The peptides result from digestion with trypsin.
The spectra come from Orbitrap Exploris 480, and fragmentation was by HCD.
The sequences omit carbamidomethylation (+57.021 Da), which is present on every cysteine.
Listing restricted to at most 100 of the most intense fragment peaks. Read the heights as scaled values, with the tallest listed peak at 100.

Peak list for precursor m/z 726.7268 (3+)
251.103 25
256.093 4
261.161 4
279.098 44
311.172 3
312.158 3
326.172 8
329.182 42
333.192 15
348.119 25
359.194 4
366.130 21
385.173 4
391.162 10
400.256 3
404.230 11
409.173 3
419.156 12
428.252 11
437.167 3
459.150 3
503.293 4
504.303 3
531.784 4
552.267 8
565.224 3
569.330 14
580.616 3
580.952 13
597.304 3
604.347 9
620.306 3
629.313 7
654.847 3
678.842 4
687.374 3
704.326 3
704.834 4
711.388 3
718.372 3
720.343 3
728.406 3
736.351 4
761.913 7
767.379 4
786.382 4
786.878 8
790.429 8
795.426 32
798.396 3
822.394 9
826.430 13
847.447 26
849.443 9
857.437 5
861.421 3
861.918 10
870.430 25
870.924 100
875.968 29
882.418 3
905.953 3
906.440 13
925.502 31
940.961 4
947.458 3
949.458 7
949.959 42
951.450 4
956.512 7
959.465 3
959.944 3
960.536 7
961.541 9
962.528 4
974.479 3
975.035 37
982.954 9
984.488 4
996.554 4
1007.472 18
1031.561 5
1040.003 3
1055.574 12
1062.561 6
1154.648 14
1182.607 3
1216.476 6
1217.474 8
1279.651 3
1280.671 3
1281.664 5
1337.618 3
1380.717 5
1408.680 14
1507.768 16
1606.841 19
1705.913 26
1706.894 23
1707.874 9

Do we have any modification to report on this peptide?
No, nothing to report.

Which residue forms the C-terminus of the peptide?
K = lysine.

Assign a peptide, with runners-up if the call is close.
{"TQVVVETLERLDPEPLDPK": "high"}

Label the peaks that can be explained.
{"b3-H2O": 311.172, "b3-NH3": 312.158, "LDP internal": 326.172, "b3": 329.182, "y3": 359.194, "a4": 400.256, "b4": 428.252, "PEPLD internal": 552.267, "y5": 569.330, "y11++": 654.847, "y12++": 711.388, "y13++": 761.913, "y7": 795.426, "y14++": 826.430, "y15++": 875.968, "y16++": 925.502, "y17++": 975.035, "b15": 1706.894}

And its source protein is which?
OB-fold nucleic acid binding domain protein (MXAN_2808, Q1D8J8), residues 84 to 102.